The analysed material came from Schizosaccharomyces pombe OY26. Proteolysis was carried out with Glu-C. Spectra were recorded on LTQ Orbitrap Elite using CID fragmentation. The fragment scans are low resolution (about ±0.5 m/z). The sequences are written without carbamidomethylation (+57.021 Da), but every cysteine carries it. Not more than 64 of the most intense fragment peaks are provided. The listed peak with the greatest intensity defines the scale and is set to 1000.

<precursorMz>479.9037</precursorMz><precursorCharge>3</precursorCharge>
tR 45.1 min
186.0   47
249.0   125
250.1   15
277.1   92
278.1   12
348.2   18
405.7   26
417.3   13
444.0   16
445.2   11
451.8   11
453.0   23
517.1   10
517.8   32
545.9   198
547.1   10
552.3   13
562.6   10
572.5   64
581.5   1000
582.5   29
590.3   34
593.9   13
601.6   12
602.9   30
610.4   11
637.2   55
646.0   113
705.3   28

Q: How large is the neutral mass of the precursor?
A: 1436.689 Da. Working: subtract the proton mass 1.00728 from the m/z, then multiply by 3.

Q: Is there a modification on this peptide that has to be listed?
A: No modification to report.

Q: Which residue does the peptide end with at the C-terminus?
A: It is glutamate (E).

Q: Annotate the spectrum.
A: 590.3: y5 | 705.3: y6 +D | 545.9: y10++ | 581.5: y11++ +A | 277.1: b2 +FE | 249.0: a2 | 646.0: y12++ or b12++

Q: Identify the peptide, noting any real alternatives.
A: FEAGISKDGQTRE, probability 0.99

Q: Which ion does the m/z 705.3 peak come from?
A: The annotation at m/z 705.3 is y6, which stands for the last 6 residues (DGQTRE), charge 1+.

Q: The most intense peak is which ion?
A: The peak at m/z 581.5 is y11++: the last 11 residues (AGISKDGQTRE), charge 2+.